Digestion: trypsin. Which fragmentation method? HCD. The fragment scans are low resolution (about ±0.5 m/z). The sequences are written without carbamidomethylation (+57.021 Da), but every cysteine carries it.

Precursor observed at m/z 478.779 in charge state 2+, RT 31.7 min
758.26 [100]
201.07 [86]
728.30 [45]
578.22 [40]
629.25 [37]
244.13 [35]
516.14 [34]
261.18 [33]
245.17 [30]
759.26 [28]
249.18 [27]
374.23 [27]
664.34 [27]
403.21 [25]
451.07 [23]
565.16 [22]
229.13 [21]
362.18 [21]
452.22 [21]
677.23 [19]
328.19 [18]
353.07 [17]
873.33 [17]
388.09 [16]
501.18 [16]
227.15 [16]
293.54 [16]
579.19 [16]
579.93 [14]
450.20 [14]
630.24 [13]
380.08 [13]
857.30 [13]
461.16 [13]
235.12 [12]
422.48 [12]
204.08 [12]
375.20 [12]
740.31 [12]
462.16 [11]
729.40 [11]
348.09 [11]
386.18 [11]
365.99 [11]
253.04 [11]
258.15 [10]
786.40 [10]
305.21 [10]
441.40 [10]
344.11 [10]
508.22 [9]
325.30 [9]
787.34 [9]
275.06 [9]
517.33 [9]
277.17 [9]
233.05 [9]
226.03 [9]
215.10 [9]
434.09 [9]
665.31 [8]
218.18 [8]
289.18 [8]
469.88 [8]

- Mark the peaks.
  289.18 [y3]; 328.19 [b3]; 403.21 [y4]; 469.88 [p-H2O^2]; 516.14 [y5]; 517.33 [y5+i]; 629.25 [y6]; 630.24 [y6+i]; 758.26 [y7]; 759.26 [y7+i]; 857.30 [y8]

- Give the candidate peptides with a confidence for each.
  VVELLNGGR (confidence 0.99)

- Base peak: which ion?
  m/z 758.26 = y7; the last 7 residues (ELLNGGR), charge 1+.

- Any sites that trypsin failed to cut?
  Zero missed sites.

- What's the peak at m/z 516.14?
  Ion y5 is the peak at m/z 516.14: the last 5 residues (LNGGR), charge 1+.